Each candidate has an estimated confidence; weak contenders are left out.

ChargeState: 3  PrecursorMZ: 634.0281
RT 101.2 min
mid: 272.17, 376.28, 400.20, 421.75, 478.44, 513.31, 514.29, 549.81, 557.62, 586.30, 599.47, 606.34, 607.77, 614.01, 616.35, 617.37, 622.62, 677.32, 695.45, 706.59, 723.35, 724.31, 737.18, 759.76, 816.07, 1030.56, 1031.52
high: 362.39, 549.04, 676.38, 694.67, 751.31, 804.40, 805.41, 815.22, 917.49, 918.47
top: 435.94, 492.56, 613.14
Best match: [TMT6plex]-NLEHFLLQYLQPR, probability 0.99
Modifications: a TMT 6/10/11-plex tag on the N-terminus
Molecular formula: C86[13C]4H139N22[15N]O22
Calculated mass: 1899.0570 Da
Precursor mass error: +2.9 ppm
Matched intensity: 78%
Protein match: Mitochondrial tRNA-specific 2-thiouridylase 1 (Trmu, Q9DAT5)
Position in protein: 228-240
Neutral mass: 1899.062 Da
Peak annotations: 272.17 [y2], 362.39 [b4^2+], 400.20 [y3], 435.94 [b5^2+], 492.56 [b6^2+], 513.31 [y4], 549.04 [b7^2+], 586.30 [b3], 613.14 [b8^2+], 676.38 [y5], 677.32 [y5 13C], 694.67 [b9^2+], 723.35 [b4], 724.31 [b4 13C], 751.31 [b10^2+], 804.40 [y6], 805.41 [y6 13C], 815.22 [b11^2+], 917.49 [y7], 1030.56 [y8]

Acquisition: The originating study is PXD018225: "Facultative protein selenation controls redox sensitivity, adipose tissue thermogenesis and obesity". Origin (species): Mus musculus. Proteolysis was carried out with trypsin. Run on LTQ Orbitrap Velos, fragmented with CID. Low-resolution MS/MS; allow 0.5 m/z on fragment masses.